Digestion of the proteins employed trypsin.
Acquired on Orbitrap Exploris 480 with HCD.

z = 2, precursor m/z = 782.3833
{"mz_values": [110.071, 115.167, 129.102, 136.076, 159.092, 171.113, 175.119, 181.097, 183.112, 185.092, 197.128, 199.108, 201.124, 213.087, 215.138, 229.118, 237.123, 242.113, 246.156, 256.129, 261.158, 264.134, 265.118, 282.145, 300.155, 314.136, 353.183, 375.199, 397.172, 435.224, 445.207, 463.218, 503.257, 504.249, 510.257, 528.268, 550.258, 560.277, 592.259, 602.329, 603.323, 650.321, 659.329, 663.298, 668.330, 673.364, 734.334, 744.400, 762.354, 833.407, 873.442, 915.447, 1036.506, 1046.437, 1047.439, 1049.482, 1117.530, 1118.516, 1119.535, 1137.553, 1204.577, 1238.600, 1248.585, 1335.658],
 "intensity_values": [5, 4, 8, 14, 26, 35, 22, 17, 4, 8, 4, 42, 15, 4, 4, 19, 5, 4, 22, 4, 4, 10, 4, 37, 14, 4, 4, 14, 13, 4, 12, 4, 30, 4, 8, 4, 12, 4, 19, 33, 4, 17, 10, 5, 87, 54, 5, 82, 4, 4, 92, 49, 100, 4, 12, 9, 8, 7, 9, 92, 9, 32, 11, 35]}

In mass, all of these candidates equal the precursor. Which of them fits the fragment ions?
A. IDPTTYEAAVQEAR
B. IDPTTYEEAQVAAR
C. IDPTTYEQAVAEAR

A - IDPTTYEAAVQEAR. b and y ions matched to peaks: 15 for A, 11 for B and 13 for C.

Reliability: 0.99
Fragment ions:
m/z 175.12: y1
m/z 246.16: y2
m/z 375.20: y3
m/z 503.26: y4
m/z 602.33: y5
m/z 673.36: y6
m/z 744.40: y7
m/z 873.44: y8
m/z 1036.51: y9
m/z 1137.55: y10
m/z 1238.60: y11
m/z 1335.66: y12
m/z 668.33: y12²⁺
m/z 229.12: b2
m/z 528.27: b5
m/z 1119.54: y10-H2O
m/z 560.28: y10-H2O²⁺
m/z 659.33: y12-H2O²⁺
m/z 510.26: b5-H2O
m/z 201.12: a2
m/z 171.11: internal AV
m/z 181.10: internal PT-H2O
m/z 185.09: internal DP-CO
m/z 199.11: internal PT
m/z 213.09: internal DP
m/z 237.12: internal TY-CO
m/z 265.12: internal TY
m/z 282.15: internal PTT-H2O
m/z 300.16: internal PTT
m/z 314.14: internal DPT
m/z 463.22: internal PTTY
m/z 592.26: internal PTTYE
m/z 663.30: internal PTTYEA
m/z 136.08: imm Y